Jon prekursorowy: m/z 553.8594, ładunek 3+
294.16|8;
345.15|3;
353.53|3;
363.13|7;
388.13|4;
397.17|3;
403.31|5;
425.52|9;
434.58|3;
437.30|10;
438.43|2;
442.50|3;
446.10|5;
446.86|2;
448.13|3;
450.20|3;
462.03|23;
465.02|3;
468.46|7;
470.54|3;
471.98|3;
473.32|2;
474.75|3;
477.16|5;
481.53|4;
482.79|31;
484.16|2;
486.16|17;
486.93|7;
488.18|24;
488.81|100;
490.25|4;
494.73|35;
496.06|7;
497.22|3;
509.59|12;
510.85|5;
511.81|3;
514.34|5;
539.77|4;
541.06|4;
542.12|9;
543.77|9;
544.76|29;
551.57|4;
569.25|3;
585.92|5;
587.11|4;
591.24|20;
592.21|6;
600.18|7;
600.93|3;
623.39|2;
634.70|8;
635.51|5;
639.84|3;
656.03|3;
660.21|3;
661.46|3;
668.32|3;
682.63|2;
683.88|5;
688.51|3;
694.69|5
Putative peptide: RHS(+79.97)HS(+79.97)HS(+79.97)PMSTR
ID confidence: 85%
Monoisotopic mass: 1658.5576 Da | Precursor error: -0.7 ppm | Matched intensity: 17% | Bonds covered: 2 of 11 | Order taken from the database: R1-H2, S3-S7, P8-R12
Explained peaks:
- 591.24: y5
- 294.16: b2 +RH
- 482.79: y8-H3PO4^2+
- 634.70: y10-H3PO4^2+
- 486.16: b7-H3PO4^2+
- 592.21: y5 iso1

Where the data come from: The sample was prepared from Mus musculus. Recorded for this sample: strain: JAWS II; extract: TiO2 phosphopeptide enrichment. The instrument in this experiment was LTQ Orbitrap Elite. MS2 resolution: low (0.5 m/z tolerance).